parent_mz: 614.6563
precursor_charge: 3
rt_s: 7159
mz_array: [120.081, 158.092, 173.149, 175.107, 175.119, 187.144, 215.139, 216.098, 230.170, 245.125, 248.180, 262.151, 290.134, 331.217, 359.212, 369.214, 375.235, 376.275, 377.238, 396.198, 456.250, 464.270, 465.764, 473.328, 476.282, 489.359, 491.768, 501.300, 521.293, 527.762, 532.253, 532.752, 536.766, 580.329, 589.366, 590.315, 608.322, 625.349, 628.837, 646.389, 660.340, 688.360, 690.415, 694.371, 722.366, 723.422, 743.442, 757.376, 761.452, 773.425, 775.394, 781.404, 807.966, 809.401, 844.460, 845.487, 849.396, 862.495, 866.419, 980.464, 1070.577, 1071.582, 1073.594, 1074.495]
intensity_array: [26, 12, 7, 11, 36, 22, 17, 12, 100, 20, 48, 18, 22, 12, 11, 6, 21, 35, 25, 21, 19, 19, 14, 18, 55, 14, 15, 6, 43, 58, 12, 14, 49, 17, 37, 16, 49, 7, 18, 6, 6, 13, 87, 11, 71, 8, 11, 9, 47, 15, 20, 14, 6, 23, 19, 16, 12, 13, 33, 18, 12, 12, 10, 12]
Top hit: (tmt)-FSGSNSGNTATLTISR (prob. 99%)
Chemical formula: C74[13C]4H129N22[15N]O28; Explained intensity: 60%; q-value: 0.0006; Precursor neutral mass: 1840.947 Da
Assignments: immonium F (120.081) | y1-NH3 (158.092) | y1 (175.119) | int TL-CO (187.144) | int TL (215.139) | int NT (216.098) | whole tag (230.170) | y2-NH3 (245.125) | y2 (262.151) | y3 (375.235) | b1 (377.238) | b2 (464.270) | y4 (476.282) | b3 (521.293) | a4 (580.329) | y5 (589.366) | b4-H2O (590.315) | b4 (608.322) | y6 (690.415) | a5 (694.371) | b5 (722.366) | y7-H2O (743.442) | y7 (761.452) | a6 (781.404) | b6 (809.401) | b7-NH3 (849.396) | y8 (862.495) | b7 (866.419) | b8 (980.464)

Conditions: The sample comes from Homo sapiens. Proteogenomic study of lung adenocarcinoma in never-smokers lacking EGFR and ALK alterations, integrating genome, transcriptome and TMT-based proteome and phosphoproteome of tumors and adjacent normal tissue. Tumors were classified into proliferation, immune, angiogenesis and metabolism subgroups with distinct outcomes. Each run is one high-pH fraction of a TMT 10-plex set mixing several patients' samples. Sample conditions: material: lung tissue; clinical group: never-smoker lung adenocarcinoma without EGFR or ALK alteration; extract: tryptic peptides, high-pH reversed-phase fraction, global proteome; fraction: 3. Digestion enzyme: trypsin. Spectra from Q Exactive, fragmentation method HCD.